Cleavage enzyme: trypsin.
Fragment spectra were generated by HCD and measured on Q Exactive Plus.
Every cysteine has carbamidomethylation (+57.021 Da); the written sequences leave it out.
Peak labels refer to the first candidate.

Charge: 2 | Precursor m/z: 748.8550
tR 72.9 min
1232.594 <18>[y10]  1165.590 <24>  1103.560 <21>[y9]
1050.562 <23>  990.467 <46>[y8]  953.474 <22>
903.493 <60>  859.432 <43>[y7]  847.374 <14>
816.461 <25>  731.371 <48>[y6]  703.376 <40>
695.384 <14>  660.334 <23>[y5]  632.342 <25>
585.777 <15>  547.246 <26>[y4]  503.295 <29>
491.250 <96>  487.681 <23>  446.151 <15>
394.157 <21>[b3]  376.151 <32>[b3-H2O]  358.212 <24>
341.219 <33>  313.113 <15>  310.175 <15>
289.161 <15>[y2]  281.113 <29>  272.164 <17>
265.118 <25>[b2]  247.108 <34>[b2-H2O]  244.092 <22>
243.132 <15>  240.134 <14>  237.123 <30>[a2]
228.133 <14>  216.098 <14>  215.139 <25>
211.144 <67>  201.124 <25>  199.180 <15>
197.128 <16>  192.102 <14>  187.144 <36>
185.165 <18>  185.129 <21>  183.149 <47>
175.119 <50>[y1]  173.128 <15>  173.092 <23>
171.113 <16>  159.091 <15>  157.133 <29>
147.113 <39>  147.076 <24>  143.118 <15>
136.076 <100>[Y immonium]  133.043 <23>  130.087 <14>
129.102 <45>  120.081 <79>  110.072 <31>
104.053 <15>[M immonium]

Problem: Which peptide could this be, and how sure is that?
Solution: YTELMQAIEENR - confident

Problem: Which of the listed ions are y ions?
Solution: y1, y2, y4, y5, y6, y7, y8, y9 and y10.

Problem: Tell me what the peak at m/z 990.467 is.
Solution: m/z 990.467 = y8; the last 8 residues (MQAIEENR), charge 1+.

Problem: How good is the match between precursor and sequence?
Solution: Calculation gives m/z 748.8561, hence an error of -1.5 ppm.